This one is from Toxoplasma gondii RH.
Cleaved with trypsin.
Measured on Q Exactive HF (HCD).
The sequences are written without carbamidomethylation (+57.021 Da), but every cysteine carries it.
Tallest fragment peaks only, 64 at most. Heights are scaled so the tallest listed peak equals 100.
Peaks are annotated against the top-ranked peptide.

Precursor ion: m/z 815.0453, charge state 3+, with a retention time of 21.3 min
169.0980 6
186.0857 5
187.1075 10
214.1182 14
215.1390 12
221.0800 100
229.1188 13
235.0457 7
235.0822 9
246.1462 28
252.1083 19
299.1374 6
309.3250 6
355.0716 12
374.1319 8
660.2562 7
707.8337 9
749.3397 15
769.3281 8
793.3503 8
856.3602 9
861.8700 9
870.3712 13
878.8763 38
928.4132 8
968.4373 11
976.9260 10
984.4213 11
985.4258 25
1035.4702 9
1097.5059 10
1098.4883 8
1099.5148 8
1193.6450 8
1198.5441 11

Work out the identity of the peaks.
- y(2) +IN, 246.1462
- b(2) +NH, 252.1083
- b(6), 769.3281
- b(7) +S, 856.3602
- b(8) +Q, 984.4213
- b(9) +L, 1097.5059
- b(10) +T, 1198.5441
- b(13)(2+) +GQN, 749.3397
- b(16)(2+) +SGD, 878.8763
- b(17)(2+) +V, 928.4132
- b(18)(2+) +N, 985.4258
- y(2)-17, 229.1188
- b(2)-17, 235.0822
- b(16)-17(2+), 870.3712
- b(18)-17(2+), 976.9260
- int. GQ, 186.0857
- int. VN, 214.1182
- int. LT, 215.1390
- int. NSGD, 374.1319

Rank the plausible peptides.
{"NHKEEMSQLTGQNSGDVNVEIN": "99%"}